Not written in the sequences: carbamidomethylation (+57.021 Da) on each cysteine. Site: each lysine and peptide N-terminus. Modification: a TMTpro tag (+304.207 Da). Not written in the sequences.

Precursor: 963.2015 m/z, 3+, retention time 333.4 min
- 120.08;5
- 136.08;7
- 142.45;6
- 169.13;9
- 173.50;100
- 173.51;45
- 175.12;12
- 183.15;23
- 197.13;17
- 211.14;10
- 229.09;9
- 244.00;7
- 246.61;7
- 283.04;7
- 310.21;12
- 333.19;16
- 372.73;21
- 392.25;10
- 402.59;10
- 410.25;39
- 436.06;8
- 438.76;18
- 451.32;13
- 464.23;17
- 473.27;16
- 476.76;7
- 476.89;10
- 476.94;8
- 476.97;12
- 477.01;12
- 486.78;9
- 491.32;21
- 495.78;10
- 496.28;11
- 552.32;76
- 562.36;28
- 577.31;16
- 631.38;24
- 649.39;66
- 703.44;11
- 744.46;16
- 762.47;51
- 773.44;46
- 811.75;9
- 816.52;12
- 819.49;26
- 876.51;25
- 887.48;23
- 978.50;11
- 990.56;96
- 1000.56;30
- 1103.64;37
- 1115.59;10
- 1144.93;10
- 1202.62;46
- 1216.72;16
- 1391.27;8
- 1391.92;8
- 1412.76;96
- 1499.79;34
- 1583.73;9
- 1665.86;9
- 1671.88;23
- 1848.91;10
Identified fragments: {"169.13": "internal PV-CO", "175.12": "y1", "183.15": "internal PI-CO", "197.13": "internal PV", "211.14": "internal PI", "229.09": "internal GGN", "310.21": "internal PVL", "333.19": "y3", "392.25": "b1", "464.23": "y4", "491.32": "b2", "562.36": "b3", "577.31": "y5", "631.38": "b4-H2O", "649.39": "b4", "744.46": "b5-H2O", "762.47": "b5", "773.44": "y7", "819.49": "b6", "876.51": "b7", "887.48": "y8", "990.56": "b8", "1000.56": "y9", "1103.64": "b9", "1115.59": "y10", "1202.62": "y11", "1216.72": "b10", "1412.76": "y13", "1499.79": "y14", "1671.88": "y16"}
Ranked matches: {"SVASIGGNIITASPISDLNPVLMASR": "high, 99%"}
PTMs: only the fixed ones | Elemental formula: C119[13C]7H216N32[15N]2O40S | Monoisotopic mass: 2886.5809 Da | Error: +0.6 ppm | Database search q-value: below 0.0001 | From protein: Xanthine dehydrogenase/oxidase (Xdh, Q00519) | Position in protein: 346-371 | Measured neutral mass: 2886.583 Da | Residues the ladder does not order: T11-A12, P14-I15, P20-V21, A24-S25

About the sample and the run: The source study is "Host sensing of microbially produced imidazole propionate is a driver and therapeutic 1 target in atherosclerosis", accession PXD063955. Biological source: Mus musculus. Digestion of the proteins employed trypsin. Mass spectrometer Orbitrap Fusion, fragmentation HCD.